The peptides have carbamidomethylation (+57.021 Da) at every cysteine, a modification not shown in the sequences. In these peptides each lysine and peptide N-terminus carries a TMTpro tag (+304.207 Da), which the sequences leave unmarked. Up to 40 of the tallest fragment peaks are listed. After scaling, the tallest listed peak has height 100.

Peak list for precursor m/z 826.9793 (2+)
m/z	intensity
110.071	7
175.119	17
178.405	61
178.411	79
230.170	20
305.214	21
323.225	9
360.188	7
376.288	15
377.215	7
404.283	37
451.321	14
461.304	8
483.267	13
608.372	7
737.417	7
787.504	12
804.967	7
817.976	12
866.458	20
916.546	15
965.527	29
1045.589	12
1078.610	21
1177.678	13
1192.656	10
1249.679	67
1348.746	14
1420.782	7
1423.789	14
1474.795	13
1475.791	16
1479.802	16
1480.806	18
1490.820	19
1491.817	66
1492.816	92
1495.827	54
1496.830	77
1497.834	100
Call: VGFEEVIVVTTR
P(correct): 0.99
Mods: only the fixed ones
Calculated mass: 1651.9470 Da
Precursor mass error: -1.8 ppm
Matched intensity: 32%
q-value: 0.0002
Protein match: Translation initiation factor eIF2B subunit gamma (EIF2B3, Q9NR50)
Residues: 46-57
Protein's organism: Homo sapiens
Precursor neutral mass: 1651.944 Da
Identified fragments: 175.119 y(1) | 305.214 tag ion | 360.188 y(3)-NH3 | 376.288 a(1) | 377.215 y(3) | 404.283 b(1) | 461.304 b(2) | 608.372 b(3) | 737.417 b(4) | 787.504 y(7) | 817.976 precursor-H2O^2 | 866.458 b(5) | 916.546 y(8) | 965.527 b(6) | 1045.589 y(9) | 1078.610 b(7) | 1177.678 b(8) | 1192.656 y(10) | 1249.679 y(11)

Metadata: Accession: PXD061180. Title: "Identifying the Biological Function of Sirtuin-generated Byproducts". Sample source (organism): Homo sapiens. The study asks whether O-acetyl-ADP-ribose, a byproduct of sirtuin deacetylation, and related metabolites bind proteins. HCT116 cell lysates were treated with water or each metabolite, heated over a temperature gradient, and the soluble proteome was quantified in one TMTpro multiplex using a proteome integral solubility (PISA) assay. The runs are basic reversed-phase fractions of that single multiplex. Recorded for this sample: strain: HCT116; material: cell lysate; extract: soluble fraction after 48-58 °C heat gradient; multiplexed treatments: water control, O-acetyl-ADP-ribose, ADP-ribose, nicotinamide, NAD, AMP (1 mM each). Proteins were digested with trypsin. The fragmentation method was HCD, and the measurements were made on Orbitrap Fusion Lumos.